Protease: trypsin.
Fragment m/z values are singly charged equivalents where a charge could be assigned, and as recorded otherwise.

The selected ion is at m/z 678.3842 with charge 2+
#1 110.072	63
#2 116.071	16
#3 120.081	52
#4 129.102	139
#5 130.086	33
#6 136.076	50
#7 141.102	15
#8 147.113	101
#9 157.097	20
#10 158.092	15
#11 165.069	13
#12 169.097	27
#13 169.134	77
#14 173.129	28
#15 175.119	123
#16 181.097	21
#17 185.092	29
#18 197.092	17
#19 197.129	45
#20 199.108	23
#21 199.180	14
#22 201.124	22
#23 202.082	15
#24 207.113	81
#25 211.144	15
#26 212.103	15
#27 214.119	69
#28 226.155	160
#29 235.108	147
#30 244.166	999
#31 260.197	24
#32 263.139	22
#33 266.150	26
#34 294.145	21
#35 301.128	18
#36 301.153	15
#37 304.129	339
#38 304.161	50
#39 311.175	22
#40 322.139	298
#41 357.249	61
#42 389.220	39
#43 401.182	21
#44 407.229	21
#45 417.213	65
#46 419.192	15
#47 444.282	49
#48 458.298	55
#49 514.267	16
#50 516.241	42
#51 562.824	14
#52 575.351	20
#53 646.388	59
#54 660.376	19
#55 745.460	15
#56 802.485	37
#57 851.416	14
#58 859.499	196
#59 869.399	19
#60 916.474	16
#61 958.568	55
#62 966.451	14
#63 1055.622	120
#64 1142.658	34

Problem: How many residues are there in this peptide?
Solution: Residues: 14.

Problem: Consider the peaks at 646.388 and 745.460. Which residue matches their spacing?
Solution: Subtraction gives 99.072, which matches the residue mass of valine (V) (99.068).

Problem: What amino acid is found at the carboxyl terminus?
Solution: Arginine, i.e. R.

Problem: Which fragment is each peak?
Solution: 158.092: y1-NH3; 175.119: y1; 197.092: b2-NH3; 214.119: b2; 301.153: b3; 562.824: y12-H2O++; 575.351: y5; 646.388: y6; 745.460: y7; 802.485: y8; 859.499: y9; 958.568: y10; 1055.622: y11; 1142.658: y12

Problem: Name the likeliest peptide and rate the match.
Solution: {"VNSPVGGVATSVIR": "very strong, 99%"}

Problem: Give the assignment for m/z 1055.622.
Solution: That's y11 at m/z 1055.622, in other words the last 11 residues (PVGGVATSVIR), charge 1+.